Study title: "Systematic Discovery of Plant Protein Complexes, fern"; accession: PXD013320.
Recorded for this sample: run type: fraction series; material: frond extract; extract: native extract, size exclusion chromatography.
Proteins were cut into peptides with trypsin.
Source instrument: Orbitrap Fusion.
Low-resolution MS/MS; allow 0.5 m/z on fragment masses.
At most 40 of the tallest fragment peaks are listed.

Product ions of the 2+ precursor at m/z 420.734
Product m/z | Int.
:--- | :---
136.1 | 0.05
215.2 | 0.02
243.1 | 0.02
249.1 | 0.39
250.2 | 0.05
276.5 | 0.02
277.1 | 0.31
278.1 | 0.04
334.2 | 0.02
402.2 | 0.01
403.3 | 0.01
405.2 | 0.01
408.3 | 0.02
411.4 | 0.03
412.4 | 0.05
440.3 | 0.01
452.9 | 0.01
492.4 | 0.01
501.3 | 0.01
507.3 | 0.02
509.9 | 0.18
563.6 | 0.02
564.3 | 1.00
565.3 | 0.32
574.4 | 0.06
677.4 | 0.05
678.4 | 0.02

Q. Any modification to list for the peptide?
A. No, there is none to report.

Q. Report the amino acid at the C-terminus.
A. Lysine (K)

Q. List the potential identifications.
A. YLGVNFK [0.98]

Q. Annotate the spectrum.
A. y5 at 564.3, b2 at 277.1, a2 at 249.1, y5 13C at 565.3

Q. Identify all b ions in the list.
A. b2.

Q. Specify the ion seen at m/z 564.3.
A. The identity of the m/z 564.3 peak is y5: the last 5 residues (GVNFK), charge 1+.

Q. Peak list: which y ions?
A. y5.